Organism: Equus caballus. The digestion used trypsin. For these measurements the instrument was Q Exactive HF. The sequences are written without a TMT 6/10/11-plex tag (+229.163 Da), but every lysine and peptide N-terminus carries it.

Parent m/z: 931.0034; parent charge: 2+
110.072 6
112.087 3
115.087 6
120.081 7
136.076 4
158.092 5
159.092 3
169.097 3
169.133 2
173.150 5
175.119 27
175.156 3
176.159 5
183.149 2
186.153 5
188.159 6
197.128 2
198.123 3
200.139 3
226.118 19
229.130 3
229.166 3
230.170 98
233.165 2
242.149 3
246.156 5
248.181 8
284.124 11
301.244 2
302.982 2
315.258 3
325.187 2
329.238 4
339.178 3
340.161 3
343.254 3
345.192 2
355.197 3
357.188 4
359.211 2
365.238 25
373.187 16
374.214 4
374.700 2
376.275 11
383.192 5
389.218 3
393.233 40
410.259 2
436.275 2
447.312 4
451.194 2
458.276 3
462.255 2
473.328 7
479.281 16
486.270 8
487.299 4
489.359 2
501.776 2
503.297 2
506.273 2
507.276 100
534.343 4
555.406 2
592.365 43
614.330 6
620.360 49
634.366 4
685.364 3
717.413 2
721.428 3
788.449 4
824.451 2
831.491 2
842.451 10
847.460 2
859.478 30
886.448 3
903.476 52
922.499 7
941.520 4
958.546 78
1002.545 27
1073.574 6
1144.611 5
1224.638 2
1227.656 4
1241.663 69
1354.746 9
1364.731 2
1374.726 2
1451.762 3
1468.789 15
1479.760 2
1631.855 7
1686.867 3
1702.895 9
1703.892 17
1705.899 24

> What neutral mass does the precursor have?
Neutral mass = 2 × (m/z − 1.00728) = 1859.992 Da.

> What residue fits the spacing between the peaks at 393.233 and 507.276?
The distance between the peaks is 114.043, which fits the residue mass of asparagine (N), 114.043.

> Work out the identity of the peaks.
y1 175.119, y2 246.156, y3 374.214, y4 487.299, y5 634.366, y7 859.478, y8 958.546, y9 1073.574, y10 1144.611, y11 1241.663, y12 1354.746, y13 1468.789, b1 393.233, b2 507.276, b3 620.360, b4 717.413, b5 788.449, b6 903.476, b7 1002.545, b9 1227.656, b10 1374.726, y1-NH3 158.092, y2-NH3 229.130, y3-NH3 357.188, y7-NH3 842.451, y8-NH3 941.520, y11-NH3 1224.638, y13-NH3 1451.762, b6-NH3 886.448, a1 365.238, a2 479.281, a3 592.365, prec-NH3 2+ 922.499, internal PA 169.097, internal VP-CO 169.133, internal VP 197.128, internal PQ-CO 198.123, internal PQ 226.118, internal LQ 242.149, internal PAD 284.124, internal NLP 325.187, internal PQF 373.187, internal PADV 383.192, internal QFL 389.218, internal PQFL 486.270, internal PQFLQ 614.330, internal PQFLQA 685.364, immonium R-NH3 112.087, immonium F 120.081, immonium Y 136.076, intact tag 230.170

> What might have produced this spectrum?
YNLPADVPQFLQAR [99%]

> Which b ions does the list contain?
b1, b2, b3, b4, b5, b6, b7, b9 and b10.